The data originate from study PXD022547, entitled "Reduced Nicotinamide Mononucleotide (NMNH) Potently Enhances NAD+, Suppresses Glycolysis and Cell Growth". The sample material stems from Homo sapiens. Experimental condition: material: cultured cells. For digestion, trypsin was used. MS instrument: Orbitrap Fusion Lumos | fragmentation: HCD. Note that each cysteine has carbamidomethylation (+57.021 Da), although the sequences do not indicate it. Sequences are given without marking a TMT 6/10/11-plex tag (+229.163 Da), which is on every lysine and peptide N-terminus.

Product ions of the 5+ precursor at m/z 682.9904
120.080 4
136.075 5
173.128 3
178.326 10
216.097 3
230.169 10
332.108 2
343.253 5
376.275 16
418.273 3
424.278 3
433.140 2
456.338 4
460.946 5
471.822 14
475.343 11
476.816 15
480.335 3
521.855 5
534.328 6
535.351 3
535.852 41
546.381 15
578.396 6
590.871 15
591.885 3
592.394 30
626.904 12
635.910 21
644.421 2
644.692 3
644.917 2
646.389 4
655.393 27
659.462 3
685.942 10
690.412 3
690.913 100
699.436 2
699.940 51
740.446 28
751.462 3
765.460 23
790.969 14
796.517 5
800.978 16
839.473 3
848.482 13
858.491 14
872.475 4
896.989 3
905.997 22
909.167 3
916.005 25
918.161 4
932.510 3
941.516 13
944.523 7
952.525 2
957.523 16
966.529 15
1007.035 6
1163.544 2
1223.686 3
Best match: LIEKQISQMADDTVAELDRHLAVK 0.99
Mods: only the fixed ones
Monoisotopic mass: 3409.9212 Da
Cleavages seen: 22 of 23
From protein: Ribosome-recycling factor, mitochondrial (MRRF, Q96E11)
Location: 233-256
Protein's organism: Homo sapiens
Residues the ladder does not order: E3-K4
What each peak is:
120.080 4 unassigned
136.075 5 unassigned
173.128 3 unassigned
178.326 10 unassigned
216.097 3 internal SQ
230.169 10 tag ion
332.108 2 internal DDT
343.253 5 b1
376.275 16 y1
418.273 3 unassigned
424.278 3 unassigned
433.140 2 internal MADD
456.338 4 b2
460.946 5 y10(3+)
471.822 14 b4(2+)
475.343 11 y2
476.816 15 y6(2+)
480.335 3 unassigned
521.855 5 unassigned
534.328 6 y7(2+)
535.351 3 unassigned
535.852 41 b5(2+)
546.381 15 y3
578.396 6 unassigned
590.871 15 y8(2+)
591.885 3 unassigned
592.394 30 b6(2+)
626.904 12 b7-18(2+)
635.910 21 b7(2+)
644.421 2 unassigned
644.692 3 unassigned
644.917 2 unassigned
646.389 4 y9-18(2+)
655.393 27 y9(2+)
659.462 3 y4
685.942 10 unassigned
690.412 3 unassigned
690.913 100 y10(2+)
699.436 2 unassigned
699.940 51 b8(2+)
740.446 28 y11(2+)
751.462 3 unassigned
765.460 23 b9(2+)
790.969 14 y12(2+)
796.517 5 y5
800.978 16 b10(2+)
839.473 3 y13-18(2+)
848.482 13 y13(2+)
858.491 14 b11(2+)
872.475 4 b19(3+)
896.989 3 y14-18(2+)
905.997 22 y14(2+)
909.167 3 unassigned
916.005 25 b12(2+)
918.161 4 b20(3+)
932.510 3 y15-18(2+)
941.516 13 y15(2+)
944.523 7 unassigned
952.525 2 unassigned
957.523 16 b13-18(2+)
966.529 15 b13(2+)
1007.035 6 y16(2+)
1163.544 2 unassigned
1223.686 3 unassigned